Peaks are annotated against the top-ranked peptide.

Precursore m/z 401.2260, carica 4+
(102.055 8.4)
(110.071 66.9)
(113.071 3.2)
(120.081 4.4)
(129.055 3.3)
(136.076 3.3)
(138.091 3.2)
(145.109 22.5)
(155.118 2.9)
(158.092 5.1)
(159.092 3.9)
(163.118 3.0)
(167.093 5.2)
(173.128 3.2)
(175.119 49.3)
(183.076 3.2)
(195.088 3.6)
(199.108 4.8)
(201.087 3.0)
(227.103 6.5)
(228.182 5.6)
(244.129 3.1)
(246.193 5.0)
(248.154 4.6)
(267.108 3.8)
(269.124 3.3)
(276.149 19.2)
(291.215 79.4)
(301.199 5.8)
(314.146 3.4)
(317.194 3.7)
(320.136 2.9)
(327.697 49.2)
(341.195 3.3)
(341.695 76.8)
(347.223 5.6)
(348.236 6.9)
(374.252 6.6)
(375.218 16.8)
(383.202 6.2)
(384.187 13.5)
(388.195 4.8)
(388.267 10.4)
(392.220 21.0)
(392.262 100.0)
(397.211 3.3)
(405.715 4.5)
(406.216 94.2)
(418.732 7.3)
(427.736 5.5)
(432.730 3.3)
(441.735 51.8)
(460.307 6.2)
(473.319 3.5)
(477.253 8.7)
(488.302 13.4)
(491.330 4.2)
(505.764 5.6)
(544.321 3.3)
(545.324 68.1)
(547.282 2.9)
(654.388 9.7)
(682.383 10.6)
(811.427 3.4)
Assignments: 291.22 is y1 | 392.26 is y2 | 491.33 is y3 | 276.15 is b1 | 375.22 is b2 | 488.30 is b3 | 545.32 is b4 | 682.38 is b5 | 341.70 is b5++ | 811.43 is b6 | 406.22 is b6++ | 441.74 is b7++ | 477.25 is b8++ | 505.76 is b9++ | 374.25 is y2-H2O | 473.32 is y3-H2O | 397.21 is b6-H2O++ | 432.73 is b7-H2O++ | 547.28 is b10-H2O++ | 248.15 is a1 | 347.22 is a2 | 460.31 is a3 | 654.39 is a5 | 167.09 is int(GH-CO) | 183.08 is int(EA-H2O) | 195.09 is int(GH) | 201.09 is int(EA) | 267.11 is int(HE) | 102.06 is Imm-E | 110.07 is Imm-H | 145.11 is intact tag
Likeliest peptide: [iTRAQ4plex]-MVLGHEAAGTVTK[iTRAQ4plex]
ID confidence: 99%
PTMs: an iTRAQ 4-plex tag on the N-terminus and an iTRAQ 4-plex tag on K13
Formula: C64[13C]6H120N18[15N]2O20S
Calculated mass: 1600.8850 Da
Error: -6.3 ppm
Share of listed intensity explained: 73%
Backbone bonds with an ion: 12 of 12
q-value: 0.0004
Source protein: Sorbitol dehydrogenase (Sord, Q64442)
Observed mass: 1600.875 Da
Cleavage: one end was not made by the enzyme

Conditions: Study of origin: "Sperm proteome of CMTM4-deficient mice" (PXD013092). The specimen is from Mus musculus. The sample: material: sperm; itraq mix: Cmtm4 knockout and wild type. The peptides come from proteins digested with trypsin. Instrument | Q Exactive.